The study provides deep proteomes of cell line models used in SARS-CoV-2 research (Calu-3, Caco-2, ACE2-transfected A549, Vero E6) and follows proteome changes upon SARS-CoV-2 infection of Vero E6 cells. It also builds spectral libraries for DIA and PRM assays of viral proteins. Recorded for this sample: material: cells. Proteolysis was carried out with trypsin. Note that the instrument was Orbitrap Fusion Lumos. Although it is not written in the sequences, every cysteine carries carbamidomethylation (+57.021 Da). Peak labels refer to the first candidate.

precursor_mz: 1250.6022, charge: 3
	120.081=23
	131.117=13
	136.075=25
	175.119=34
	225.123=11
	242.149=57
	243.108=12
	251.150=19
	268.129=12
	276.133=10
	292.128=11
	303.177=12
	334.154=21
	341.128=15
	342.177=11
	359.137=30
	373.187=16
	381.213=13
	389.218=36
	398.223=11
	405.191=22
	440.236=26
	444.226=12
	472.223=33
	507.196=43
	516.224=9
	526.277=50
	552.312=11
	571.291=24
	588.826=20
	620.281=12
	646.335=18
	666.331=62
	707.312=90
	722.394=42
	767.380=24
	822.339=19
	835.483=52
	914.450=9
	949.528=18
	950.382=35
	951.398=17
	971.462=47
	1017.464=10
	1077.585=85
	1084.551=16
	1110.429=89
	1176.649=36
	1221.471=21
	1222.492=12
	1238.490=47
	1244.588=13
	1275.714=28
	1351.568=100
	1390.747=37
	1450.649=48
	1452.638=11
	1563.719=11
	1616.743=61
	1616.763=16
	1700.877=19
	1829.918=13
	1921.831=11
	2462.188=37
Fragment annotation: 175.119 -> y1, 507.196 -> y4, 620.281 -> y5, 707.312 -> y6, 822.339 -> y7, 1110.429 -> y10, 1238.490 -> y11, 1351.568 -> y12, 1450.649 -> y13, 1563.719 -> y14, 1921.831 -> y17, 251.150 -> b2, 398.223 -> b3, 526.277 -> b4, 722.394 -> b6, 835.483 -> b7, 949.528 -> b8, 1077.585 -> b9, 1176.649 -> b10, 588.826 -> b10^2+, 1275.714 -> b11, 1390.747 -> b12, 1700.877 -> b14, 1221.471 -> y11-NH3, 1244.588 -> p-H2O^3+, 242.149 -> LQ internal, 243.108 -> NQ internal, 276.133 -> FQ internal, 292.128 -> YQ internal, 341.128 -> PTC-H2O internal, 342.177 -> NQV internal, 359.137 -> PTC internal, 373.187 -> FQP internal, 389.218 -> LFQ internal, 472.223 -> PTCI internal, 552.312 -> PVINQ internal, 571.291 -> PTCIV internal, 120.081 -> Imm-F, 136.075 -> Imm-Y
Peptide call: HLFQPVINQVVDFYQPTCIVLQCGADSLGCDR
Certainty: 0.99
Alternatives: none close
Chemical formula: C164H253N45O50S3
Calculated mass: 3748.7800 Da
Precursor mass error: +1.3 ppm
Share of listed intensity explained: 70%
Backbone bonds with an ion: 22 of 31
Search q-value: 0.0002
Neutral mass: 3748.785 Da
Residues the ladder does not order: H1-L2, P5-V6, F13-Y14, P16-C18, C23-A25, G29-D31